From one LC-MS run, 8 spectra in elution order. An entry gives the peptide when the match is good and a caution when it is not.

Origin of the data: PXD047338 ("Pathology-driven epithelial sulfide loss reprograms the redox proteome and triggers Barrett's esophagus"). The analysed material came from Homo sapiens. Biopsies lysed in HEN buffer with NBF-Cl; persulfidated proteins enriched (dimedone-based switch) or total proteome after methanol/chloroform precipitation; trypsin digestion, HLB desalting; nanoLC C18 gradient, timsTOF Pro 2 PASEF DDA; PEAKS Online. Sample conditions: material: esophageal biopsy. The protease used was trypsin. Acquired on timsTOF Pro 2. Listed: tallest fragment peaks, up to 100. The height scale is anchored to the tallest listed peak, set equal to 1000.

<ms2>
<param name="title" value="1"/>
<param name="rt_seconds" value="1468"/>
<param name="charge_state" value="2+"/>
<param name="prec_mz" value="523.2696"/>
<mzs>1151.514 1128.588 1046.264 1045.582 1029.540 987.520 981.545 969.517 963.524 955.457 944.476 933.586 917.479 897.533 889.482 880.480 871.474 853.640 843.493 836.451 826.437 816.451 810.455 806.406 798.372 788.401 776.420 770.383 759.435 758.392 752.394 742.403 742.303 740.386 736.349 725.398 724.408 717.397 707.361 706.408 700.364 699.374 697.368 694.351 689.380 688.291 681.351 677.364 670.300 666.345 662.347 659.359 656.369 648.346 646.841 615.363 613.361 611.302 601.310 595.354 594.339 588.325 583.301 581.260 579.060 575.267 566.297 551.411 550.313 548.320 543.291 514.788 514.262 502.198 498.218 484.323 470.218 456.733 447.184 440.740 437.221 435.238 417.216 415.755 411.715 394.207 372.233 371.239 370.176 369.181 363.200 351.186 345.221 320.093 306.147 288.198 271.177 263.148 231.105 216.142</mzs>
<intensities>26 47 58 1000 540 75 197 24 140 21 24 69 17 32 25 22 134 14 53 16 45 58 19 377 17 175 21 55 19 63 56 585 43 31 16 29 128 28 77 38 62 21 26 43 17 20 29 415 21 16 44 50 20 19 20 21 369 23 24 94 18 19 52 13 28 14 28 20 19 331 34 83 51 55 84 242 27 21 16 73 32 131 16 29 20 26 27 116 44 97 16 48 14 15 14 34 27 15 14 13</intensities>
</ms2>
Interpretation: (-18.01)-EKEELM(+15.99)LR [low]
Identified fragments:
435.238,y(3)
548.320,y(4)
677.364,y(5)
806.406,y(6)
498.218,b(4)
611.302,b(5)
271.177,y(2)-NH3
371.239,y(3)-CH4SO
484.323,y(4)-CH4SO
613.361,y(5)-CH4SO
659.359,y(5)-H2O
742.403,y(6)-CH4SO
788.401,y(6)-H2O
917.479,y(7)-NH3
514.262,parent-H2O 2+

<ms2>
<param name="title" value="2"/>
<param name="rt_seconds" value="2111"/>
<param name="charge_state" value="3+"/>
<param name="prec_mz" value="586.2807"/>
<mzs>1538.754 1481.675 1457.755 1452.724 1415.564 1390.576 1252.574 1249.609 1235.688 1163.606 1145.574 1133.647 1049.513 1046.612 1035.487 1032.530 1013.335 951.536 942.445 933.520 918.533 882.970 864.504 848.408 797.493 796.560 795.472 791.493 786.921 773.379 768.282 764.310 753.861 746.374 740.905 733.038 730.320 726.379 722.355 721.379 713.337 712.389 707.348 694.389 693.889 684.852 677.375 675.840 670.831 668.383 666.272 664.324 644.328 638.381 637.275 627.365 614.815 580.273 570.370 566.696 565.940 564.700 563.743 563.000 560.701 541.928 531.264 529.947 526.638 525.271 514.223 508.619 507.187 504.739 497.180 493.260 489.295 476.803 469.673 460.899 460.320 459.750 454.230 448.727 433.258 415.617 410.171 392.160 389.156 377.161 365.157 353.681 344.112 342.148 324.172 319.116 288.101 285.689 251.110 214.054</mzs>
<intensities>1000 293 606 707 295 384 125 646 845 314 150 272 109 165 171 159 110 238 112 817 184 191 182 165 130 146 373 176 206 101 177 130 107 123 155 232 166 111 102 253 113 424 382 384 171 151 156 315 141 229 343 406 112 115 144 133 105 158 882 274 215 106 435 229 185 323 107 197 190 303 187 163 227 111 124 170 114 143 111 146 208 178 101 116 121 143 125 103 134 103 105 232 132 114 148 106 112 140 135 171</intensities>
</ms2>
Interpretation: AM(+15.99)STTSISS(+79.97)PQPGKLR [high]; AM(+15.99)STTSIS(+79.97)SPQPGKLR [very low]
PTMs: oxidation on M2 and phosphorylation on S9 | Precursor mass error: -1.4 ppm | Share of listed intensity explained: 16% | Backbone bonds with an ion: 4 of 15 | Organism: Homo sapiens
Identified fragments (first sequence):
570.370,y(5)
285.689,y(5) 2+
1049.513,y(9)
675.840,y(12) 2+
1538.754,y(14)
864.504,y(8)-H3PO4
951.536,y(9)-H3PO4
1145.574,y(10)-NH3
677.375,y(13)-H3PO4 2+
288.101,b(3)-H2O
644.328,b(7)-CH4SO
580.273,parent-H2O 3+

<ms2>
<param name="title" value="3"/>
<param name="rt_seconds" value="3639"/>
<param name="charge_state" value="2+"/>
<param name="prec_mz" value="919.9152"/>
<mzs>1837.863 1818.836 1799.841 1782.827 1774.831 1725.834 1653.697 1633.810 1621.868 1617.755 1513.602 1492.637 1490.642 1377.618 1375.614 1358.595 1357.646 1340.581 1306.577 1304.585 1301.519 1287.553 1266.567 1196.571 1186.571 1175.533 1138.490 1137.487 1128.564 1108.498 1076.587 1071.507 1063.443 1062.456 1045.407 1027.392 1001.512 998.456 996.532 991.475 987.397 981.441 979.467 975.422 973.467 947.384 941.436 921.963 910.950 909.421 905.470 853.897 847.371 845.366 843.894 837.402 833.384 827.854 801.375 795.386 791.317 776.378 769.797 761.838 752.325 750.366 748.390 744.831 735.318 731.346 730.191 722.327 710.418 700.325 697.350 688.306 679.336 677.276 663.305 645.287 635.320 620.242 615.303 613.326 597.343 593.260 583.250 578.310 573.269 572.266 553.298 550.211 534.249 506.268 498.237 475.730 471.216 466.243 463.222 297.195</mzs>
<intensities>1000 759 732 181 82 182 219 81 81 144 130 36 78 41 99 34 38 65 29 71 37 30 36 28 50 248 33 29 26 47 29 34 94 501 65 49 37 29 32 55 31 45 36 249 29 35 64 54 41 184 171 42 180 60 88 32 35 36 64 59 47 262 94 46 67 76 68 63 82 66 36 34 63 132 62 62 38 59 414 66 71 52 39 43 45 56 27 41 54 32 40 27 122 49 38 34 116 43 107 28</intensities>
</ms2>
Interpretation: M(+15.99)IHQHLSSRTHGSEDS selected as M+1 [very low]; MIH(+15.99)QHLSSRTHGSEDS selected as M+1 [very low]; MIHQH(+15.99)LSSRTHGSEDS selected as M+1 [very low]
Identified fragments (first sequence):
975.422,y(9)
1062.456,y(10)
1175.533,y(11)
663.305,b(5)
776.378,b(6)
475.730,b(8) 2+
1617.755,b(14)
1045.407,y(10)-NH3
645.287,b(5)-H2O
748.390,a(6)

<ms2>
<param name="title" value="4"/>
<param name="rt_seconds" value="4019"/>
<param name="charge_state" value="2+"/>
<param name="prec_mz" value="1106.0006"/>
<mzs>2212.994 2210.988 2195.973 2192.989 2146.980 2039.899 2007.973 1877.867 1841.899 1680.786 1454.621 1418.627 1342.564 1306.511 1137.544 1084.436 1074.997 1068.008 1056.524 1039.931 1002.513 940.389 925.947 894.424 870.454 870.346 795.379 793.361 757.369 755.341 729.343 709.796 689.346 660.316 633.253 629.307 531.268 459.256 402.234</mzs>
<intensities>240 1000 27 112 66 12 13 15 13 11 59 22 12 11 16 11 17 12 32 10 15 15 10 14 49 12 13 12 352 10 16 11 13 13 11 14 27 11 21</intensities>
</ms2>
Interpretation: NGMTLLM(+31.99)M(+15.99)GSADALPEEPSAK [low]; NGM(+31.99)TLLMM(+15.99)GSADALPEEPSAK [very low]
Organism: Homo sapiens
Identified fragments (first sequence):
402.234,y(4)
531.268,y(5)
660.316,y(6)
757.369,y(7)
870.454,y(8)
1056.524,y(10)
1418.627,y(14)
2039.899,y(19)
793.361,b(7)
940.389,b(8)
1084.436,b(10)
1454.621,b(14)
2210.988,parent

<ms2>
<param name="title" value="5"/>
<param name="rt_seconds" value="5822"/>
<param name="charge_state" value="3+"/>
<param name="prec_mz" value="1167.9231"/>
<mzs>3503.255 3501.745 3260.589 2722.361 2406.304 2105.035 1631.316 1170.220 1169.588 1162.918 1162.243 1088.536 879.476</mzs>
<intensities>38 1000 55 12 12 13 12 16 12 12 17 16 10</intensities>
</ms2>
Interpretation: QIPFPSGTPLHANSM(+15.99)VSENVIQSTAVTTVSSGTK [very low]
Identified fragments:
879.476,y(9)
3260.589,y(32)
2722.361,b(26)
2105.035,b(20)-H2O
1162.243,parent-NH3 3+
3501.745,parent

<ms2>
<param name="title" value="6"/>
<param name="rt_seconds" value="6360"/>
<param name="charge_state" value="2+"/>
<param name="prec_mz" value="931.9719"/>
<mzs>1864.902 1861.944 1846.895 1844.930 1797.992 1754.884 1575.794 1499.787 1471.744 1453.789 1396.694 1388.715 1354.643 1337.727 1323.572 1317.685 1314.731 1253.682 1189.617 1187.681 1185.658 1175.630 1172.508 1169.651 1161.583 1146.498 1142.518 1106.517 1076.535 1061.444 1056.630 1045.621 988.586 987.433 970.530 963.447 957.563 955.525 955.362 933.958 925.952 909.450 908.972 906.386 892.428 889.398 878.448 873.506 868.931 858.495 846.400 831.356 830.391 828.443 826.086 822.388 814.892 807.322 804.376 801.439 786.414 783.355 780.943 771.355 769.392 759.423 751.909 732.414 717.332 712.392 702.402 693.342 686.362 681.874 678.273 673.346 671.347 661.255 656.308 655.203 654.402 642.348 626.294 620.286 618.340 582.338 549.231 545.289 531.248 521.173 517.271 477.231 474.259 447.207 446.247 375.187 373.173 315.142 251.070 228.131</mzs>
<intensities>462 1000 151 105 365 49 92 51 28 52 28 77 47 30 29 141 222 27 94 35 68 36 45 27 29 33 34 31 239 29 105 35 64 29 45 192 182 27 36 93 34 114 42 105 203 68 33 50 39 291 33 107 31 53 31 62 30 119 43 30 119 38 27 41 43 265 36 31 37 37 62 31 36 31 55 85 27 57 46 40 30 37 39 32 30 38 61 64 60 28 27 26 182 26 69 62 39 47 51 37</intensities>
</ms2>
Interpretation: M(+31.99)SINAEEVVVGDLVEVK [high]
PTMs: dioxidation on M1 | Precursor mass error: -2.7 ppm | Share of listed intensity explained: 21% | Backbone bonds with an ion: 9 of 16 | Organism: Homo sapiens
Identified fragments:
702.402,y(6)
759.423,y(7)
858.495,y(8)
957.563,y(9)
1056.630,y(10)
1185.658,y(11)
1314.731,y(12)
1499.787,y(14)
251.070,b(2)
549.231,b(5)
678.273,b(6)
807.322,b(7)
906.386,b(8)
661.255,b(6)-NH3
987.433,b(9)-H2O

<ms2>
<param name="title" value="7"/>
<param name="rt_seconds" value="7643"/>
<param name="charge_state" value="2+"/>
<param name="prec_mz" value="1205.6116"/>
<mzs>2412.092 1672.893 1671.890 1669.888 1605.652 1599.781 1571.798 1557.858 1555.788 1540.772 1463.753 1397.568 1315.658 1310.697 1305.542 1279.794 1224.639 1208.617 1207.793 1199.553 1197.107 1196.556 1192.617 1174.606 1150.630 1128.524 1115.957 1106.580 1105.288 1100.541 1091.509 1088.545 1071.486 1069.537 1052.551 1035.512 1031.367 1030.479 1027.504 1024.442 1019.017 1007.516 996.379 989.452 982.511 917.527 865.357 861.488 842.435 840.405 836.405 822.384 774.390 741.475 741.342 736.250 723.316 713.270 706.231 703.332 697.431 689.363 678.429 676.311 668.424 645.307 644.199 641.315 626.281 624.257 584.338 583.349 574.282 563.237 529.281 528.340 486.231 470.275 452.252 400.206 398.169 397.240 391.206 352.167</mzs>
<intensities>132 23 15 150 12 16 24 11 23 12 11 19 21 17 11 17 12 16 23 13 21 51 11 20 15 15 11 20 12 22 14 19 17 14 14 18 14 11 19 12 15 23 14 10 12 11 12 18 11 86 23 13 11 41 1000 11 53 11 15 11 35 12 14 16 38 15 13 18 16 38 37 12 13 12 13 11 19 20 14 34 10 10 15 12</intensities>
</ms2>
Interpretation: LDQILLN(+0.98)GNNITM(+15.99)LVPGGEGPEV [moderate]; LDQILLNGN(+0.98)NITM(+15.99)LVPGGEGPEV [very low]
Organism: Homo sapiens
Identified fragments (first sequence):
741.342,y(8)
840.405,y(9)
1100.541,y(11)
1599.781,y(16)
583.349,b(5)
982.511,b(9)
1310.697,b(12)
1669.888,b(15)
626.281,y(7)-H2O
822.384,y(9)-H2O
452.252,b(4)-H2O
678.429,b(6)-H2O
1192.617,b(11)-NH3
1197.107,parent-NH3 2+
398.169,int PGGEG

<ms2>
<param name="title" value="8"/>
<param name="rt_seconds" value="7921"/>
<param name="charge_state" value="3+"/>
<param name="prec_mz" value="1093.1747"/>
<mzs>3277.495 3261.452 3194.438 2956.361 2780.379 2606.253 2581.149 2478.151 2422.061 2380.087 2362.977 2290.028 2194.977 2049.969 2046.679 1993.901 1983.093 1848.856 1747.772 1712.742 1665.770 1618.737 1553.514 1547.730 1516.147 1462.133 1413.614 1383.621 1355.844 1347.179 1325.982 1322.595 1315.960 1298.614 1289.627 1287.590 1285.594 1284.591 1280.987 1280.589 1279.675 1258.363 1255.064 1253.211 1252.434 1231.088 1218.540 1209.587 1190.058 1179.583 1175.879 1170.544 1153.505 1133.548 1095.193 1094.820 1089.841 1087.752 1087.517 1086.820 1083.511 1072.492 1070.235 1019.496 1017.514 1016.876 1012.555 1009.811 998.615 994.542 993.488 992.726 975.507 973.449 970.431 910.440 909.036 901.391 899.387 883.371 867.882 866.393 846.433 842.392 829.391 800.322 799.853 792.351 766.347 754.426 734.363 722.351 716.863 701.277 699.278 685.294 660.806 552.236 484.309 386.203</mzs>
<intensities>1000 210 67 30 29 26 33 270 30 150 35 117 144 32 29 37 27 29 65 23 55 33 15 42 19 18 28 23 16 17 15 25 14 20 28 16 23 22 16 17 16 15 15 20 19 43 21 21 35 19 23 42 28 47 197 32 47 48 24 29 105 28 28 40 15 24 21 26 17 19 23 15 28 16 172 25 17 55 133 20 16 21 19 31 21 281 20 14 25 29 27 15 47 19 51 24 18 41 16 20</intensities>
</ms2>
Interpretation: KMDLIDLEDETIDAEVM(+31.99)NSLAVTM(+15.99)DDFR [low]
Identified fragments:
552.236,y(4)
699.278,y(5)
800.322,y(6)
899.387,y(7)
970.431,y(8)
1083.511,y(9)
1170.544,y(10)
1284.591,y(11)
866.393,b(15) 2+
1993.901,b(17)
2194.977,b(19)
1190.058,b(21) 2+
2478.151,b(22)
1153.505,y(10)-NH3
1383.621,y(12)-CH4SO
1285.594,b(11)-H2O
2290.028,b(20)-H2O
1231.088,b(22)-NH3 2+
386.203,int NSLA